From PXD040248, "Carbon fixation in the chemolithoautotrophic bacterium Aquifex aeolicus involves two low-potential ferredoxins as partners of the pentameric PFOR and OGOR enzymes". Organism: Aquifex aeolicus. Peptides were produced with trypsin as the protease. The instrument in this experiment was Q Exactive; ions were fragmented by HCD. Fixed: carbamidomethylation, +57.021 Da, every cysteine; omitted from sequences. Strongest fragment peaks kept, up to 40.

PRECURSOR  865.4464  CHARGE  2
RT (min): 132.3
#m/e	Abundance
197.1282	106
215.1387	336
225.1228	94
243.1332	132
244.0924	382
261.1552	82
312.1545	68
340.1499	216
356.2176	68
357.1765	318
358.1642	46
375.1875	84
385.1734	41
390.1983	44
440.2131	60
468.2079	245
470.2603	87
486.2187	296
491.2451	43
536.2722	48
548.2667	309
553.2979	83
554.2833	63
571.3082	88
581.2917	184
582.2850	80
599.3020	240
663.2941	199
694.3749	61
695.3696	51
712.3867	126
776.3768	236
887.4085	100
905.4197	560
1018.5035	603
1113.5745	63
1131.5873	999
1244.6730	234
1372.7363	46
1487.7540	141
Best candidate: EIDQILIELDGTENK
Est. probability: 0.95
Monoisotopic mass: 1728.8782 Da
Precursor mass error: +0.1 ppm
Cleavages seen: 12 of 14
From protein: Enolase (eno, O66778)
Protein positions: 89-103
Measured neutral mass: 1728.878 Da
Annotated peaks:
a2 215.1387
b2-H2O 225.1228
b2 243.1332
internal-DQ 244.0924
y2 261.1552
b3-H2O 340.1499
internal-LIE 356.2176
internal-IDQ 357.1765
b3 358.1642
y3 390.1983
b4-H2O 468.2079
internal-IDQI 470.2603
b4 486.2187
y4 491.2451
y5 548.2667
a5 571.3082
b5-H2O 581.2917
b5 599.3020
y6 663.2941
b6-H2O 694.3749
b6 712.3867
y7 776.3768
y8-H2O 887.4085
y8 905.4197
y9 1018.5035
y10-H2O 1113.5745
y10 1131.5873
y11 1244.6730
y12 1372.7363
y13 1487.7540